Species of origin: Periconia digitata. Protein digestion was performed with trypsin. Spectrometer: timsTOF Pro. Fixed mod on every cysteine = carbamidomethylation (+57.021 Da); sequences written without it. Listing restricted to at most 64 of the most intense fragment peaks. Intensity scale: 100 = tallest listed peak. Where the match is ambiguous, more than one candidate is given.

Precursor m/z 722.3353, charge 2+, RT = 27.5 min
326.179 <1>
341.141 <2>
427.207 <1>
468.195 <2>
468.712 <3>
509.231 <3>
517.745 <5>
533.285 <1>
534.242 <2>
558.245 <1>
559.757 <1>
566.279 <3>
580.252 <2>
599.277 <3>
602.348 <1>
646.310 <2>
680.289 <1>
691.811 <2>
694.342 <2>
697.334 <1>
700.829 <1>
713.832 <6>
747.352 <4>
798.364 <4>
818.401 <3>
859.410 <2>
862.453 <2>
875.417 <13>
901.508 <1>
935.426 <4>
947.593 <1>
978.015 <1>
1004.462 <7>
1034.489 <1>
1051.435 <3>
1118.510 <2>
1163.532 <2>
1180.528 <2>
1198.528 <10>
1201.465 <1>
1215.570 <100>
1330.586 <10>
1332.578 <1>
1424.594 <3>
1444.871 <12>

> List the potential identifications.
IDPNEGATDLHVY, 99%

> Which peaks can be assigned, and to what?
- y5, 646.310
- y7, 818.401
- y8, 875.417
- y9, 1004.462
- y10, 1118.510
- y10++, 559.757
- y11, 1215.570
- y12, 1330.586
- b8, 798.364
- b11, 1163.532
- y11-NH3, 1198.528
- y11-H2O++, 599.277
- b7-NH3, 680.289
- prec-NH3++, 713.832

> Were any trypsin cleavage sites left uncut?
No missed sites.

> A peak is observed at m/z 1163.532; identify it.
m/z 1163.532 is b11: the first 11 residues (IDPNEGATDLH), charge 1+.

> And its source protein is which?
Involucrin repeat protein (PDIGIT_LOCUS8167, A0A9W4XNM9), residues 1501 to 1513.

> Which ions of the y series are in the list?
y5, y7, y8, y9, y10, y11 and y12.